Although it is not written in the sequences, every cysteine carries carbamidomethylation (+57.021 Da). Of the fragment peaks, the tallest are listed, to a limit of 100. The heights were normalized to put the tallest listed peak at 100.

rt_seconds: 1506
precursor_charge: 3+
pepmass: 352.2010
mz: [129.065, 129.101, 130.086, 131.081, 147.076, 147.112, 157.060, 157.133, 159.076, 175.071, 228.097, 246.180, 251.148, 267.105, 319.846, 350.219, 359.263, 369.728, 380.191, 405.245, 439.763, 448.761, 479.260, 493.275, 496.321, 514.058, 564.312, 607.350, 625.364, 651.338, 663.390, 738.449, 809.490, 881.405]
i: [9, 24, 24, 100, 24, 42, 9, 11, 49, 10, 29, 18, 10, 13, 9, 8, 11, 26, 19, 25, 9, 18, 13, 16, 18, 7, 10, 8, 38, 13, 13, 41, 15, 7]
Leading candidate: ASSALEHLVK, probability 99%
Modified residues: none
Molecular formula: C46H79N13O15
Monoisotopic mass: 1053.5819 Da
Intensity explained: 87%
Bonds covered: 8 of 9
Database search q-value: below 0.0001
Protein: Vacuolar-sorting protein SNF8 (vps-22, Q18258)
Location: 212-221
Residues the ladder does not order: A1-S2
Marked peaks: y1-H2O at 129.101 | y1-NH3 at 130.086 | a2 at 131.081 | internal-SS-CO at 147.076 | y1 at 147.112 | internal-SS-H2O at 157.060 | b2 at 159.076 | internal-SS at 175.071 | b3-H2O at 228.097 | y2 at 246.180 | internal-HL at 251.148 | internal-EH at 267.105 | internal-HLV at 350.219 | y3 at 359.263 | y6(2+) at 369.728 | internal-LEH at 380.191 | y7(2+) at 405.245 | y8(2+) at 448.761 | internal-EHLV at 479.260 | internal-LEHL at 493.275 | y4 at 496.321 | y5-H2O at 607.350 | y5 at 625.364 | y6 at 738.449 | y7 at 809.490

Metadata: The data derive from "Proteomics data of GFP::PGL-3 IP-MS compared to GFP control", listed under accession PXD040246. Organism(s): Caenorhabditis elegans. enzyme=trypsin. The fragmentation method was HCD, and the measurements were made on Orbitrap Exploris 480.